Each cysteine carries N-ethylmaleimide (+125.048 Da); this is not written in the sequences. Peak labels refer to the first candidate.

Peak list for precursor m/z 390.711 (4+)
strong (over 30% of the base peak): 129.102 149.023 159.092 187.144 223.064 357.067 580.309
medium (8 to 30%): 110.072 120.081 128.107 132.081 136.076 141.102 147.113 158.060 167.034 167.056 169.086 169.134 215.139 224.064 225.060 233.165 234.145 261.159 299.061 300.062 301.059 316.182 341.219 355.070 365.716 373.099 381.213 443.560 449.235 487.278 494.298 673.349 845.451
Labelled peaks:
110.072 → Imm-H
120.081 → Imm-F
129.102 → y1-H2O
147.113 → y1
159.092 → Imm-W
187.144 → a2
215.139 → b2
233.165 → int(IF-CO)
234.145 → y2
261.159 → int(IF)
316.182 → y5 2+
365.716 → y6 2+
381.213 → y3
449.235 → y11 3+
487.278 → y8 2+
494.298 → y4
580.309 → y10 2+
673.349 → y11 2+
845.451 → y7
Assignment: TLWADKDVHIFSK
P(correct): 99%
Close rivals: none in contention
Mods: none | Elemental formula: C73H110N18O20 | Calculated monoisotopic mass: 1558.8144 Da | Cleavages seen: 10 of 12

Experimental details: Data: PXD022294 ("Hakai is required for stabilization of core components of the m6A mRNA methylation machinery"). The material is from Drosophila melanogaster. Recorded for this sample: strain: S2R+; material: cells; silac mix: Hakai knockdown (heavy) vs lacZ control knockdown (light), forward. Digestion was done with trypsin. The fragmentation method was HCD, and the measurements were made on Q Exactive Plus.